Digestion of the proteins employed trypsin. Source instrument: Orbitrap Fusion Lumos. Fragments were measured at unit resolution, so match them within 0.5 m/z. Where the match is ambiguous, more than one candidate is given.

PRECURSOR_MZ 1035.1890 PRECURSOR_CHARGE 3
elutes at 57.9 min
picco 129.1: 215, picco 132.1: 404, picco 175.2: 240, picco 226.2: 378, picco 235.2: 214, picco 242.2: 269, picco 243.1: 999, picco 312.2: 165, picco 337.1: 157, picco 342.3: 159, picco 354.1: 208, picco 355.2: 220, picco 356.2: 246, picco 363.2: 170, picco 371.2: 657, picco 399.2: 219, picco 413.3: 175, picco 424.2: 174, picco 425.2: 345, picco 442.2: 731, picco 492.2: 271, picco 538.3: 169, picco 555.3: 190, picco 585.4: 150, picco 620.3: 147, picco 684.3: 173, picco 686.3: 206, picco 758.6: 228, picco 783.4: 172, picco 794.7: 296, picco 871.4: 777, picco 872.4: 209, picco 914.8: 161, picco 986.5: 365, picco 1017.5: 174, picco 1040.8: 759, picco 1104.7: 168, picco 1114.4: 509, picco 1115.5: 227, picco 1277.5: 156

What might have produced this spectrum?
NQQALEVLKPHQEPTLYGADGQTSVSHR
How sure: confident

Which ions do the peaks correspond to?
b2 243.1; y8 871.4; y19 2+ 1040.8; b4 442.2; b3 371.2; y11 1114.4; b2-NH3 226.2; y9 986.5; b4-NH3 425.2; y1 175.2; b13 2+ 758.6; y11 isotope 1115.5; y3 399.2; y8 isotope 872.4; b3-NH3 354.1; y6 686.3; b5 555.3; b4-H2O 424.2; b6 684.3; b7 783.4; b5-NH3 or b14 3+ 538.3; y20 2+ 1104.7; y2 312.2; y12 1277.5; y5 585.4

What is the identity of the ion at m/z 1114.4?
For m/z 1114.4, the assignment is y11: the last 11 residues (GADGQTSVSHR), charge 1+.

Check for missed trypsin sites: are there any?
Zero missed sites.

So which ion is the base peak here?
m/z 243.1 is b2: the first 2 residues (NQ), charge 1+.